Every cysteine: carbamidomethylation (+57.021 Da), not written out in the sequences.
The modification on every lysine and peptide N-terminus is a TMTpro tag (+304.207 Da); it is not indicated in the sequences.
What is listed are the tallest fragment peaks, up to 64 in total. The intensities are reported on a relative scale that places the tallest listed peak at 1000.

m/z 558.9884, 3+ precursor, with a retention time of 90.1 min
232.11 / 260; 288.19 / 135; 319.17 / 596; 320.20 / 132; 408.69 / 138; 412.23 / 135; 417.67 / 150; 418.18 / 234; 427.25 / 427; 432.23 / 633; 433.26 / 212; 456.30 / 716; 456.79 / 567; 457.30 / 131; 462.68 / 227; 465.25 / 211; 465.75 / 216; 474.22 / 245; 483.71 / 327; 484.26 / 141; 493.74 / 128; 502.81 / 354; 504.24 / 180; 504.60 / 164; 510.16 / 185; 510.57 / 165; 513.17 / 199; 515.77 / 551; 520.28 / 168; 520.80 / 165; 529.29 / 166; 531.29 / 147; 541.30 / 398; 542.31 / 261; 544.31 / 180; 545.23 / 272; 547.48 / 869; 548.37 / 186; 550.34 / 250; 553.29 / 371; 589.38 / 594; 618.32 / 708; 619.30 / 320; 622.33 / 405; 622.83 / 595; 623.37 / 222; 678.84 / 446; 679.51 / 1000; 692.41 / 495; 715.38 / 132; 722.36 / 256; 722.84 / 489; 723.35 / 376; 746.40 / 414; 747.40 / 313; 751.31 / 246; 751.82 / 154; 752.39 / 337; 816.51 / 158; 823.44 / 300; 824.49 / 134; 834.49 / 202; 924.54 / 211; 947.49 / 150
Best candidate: EIPATLQWISGR
Reliability: 99%
Molecular formula: C70[13C]7H124N18[15N]2O21
Mass error: +0.5 ppm
Matched intensity: 39%
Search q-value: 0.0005
Source protein: Putative esterase (KY5_4460, A0A291QD22)
Location: 357-368
Species: Streptomyces formicae
Measured neutral mass: 1673.943 Da
Order not fixed by the main ion series: E1-I2, P3-A4, G11-R12
Marked peaks: y_2 at 232.11, y_3 at 319.17, y_4 at 432.23, y_5 at 618.32, y_6 at 746.40, b_2 at 547.48, b_4 at 715.38, b_5 at 816.51, b_6^2 at 465.75, b_8^2 at 622.83, b_9^2 at 678.84, b_10^2 at 722.84, b_6-H2O^2 at 456.30, b_7-H2O^2 at 520.28, b_2-H2O or b_7^2 at 529.29, p-H2O^3 at 553.29, y_4 iso1 at 433.26, b_2 iso1 at 548.37, y_5 iso1 at 619.30

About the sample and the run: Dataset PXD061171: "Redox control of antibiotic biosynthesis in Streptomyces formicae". Organism: Streptomyces formicae. Sample conditions: material: whole-cell biomass; medium: SFM agar; time: 5 days growth. The proteins were cleaved with trypsin. The instrument was Orbitrap Eclipse, and the fragmentation method was CID. MS2 resolution: low (0.5 m/z tolerance).